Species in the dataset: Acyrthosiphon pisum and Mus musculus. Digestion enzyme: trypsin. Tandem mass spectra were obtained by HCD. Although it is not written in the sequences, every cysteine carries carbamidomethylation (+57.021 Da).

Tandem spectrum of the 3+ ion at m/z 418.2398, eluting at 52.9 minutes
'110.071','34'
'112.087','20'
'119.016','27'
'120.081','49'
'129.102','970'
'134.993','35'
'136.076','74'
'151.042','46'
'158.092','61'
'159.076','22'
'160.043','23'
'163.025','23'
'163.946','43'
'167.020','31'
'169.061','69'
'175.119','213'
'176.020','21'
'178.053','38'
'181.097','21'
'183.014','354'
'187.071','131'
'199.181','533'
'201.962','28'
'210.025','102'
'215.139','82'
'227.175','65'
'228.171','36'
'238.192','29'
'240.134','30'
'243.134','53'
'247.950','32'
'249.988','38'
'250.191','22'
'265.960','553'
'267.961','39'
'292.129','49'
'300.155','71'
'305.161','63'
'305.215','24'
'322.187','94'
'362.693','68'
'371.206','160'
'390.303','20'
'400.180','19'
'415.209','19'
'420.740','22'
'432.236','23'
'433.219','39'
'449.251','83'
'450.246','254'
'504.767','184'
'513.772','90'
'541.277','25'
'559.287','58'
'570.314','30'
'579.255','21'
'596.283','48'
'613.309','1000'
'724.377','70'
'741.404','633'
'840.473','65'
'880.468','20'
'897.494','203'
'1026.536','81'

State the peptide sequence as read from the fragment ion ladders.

The precursor at m/z 418.2398, charge 3+, has a neutral mass of 1251.698 Da.

y ladder from the C-terminus, baseline water + proton = 19.018:
y1 175.119: +156.101 = R
y2 322.187: +147.068 = F
y3 450.246: +128.059 = Q
y4 613.309: +163.063 = Y
y5 741.404: +128.095 = K
y6 840.473: +99.069 = V
y7 897.494: +57.021 = G
y8 1026.536: +129.042 = E
MH+ exceeds the last y ion by 226.17, corresponding to perhaps L/I + L/I

Combined: [226.17 Da]EGVKYQFR. These steps give only the mass of each gap.

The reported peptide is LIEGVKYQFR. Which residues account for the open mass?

The gap of 226.17 is LI, calculated 226.168.
Peptide mass: 1251.698 Da (calculated).

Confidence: 99%
Marked peaks: y1+ 175.119 | y2+ 322.187 | y3+ 450.246 | y4+ 613.309 | y5+ 741.404 | y5++ 371.206 | y6+ 840.473 | y6++ 420.740 | y7+ 897.494 | y7++ 449.251 | y8+ 1026.536 | y8++ 513.772 | y9++ 570.314 | b2+ 227.175 | y1-NH3+ 158.092 | y2-NH3+ 305.161 | y3-H2O+ 432.236 | y3-NH3+ 433.219 | y4-NH3+ 596.283 | y5-NH3+ 724.377 | y5-NH3++ 362.693 | y7-NH3+ 880.468 | y8-H2O++ 504.767 | a2+ 199.181 | int. EG-CO 159.076 | int. EG-H2O 169.061 | int. EG 187.071 | int. IE-CO 215.139 | int. VK 228.171 | int. IE 243.134 | int. YQ 292.129 | int. IEG 300.155 | Imm-R-NH3 112.087 | Imm-F 120.081 | Imm-Y 136.076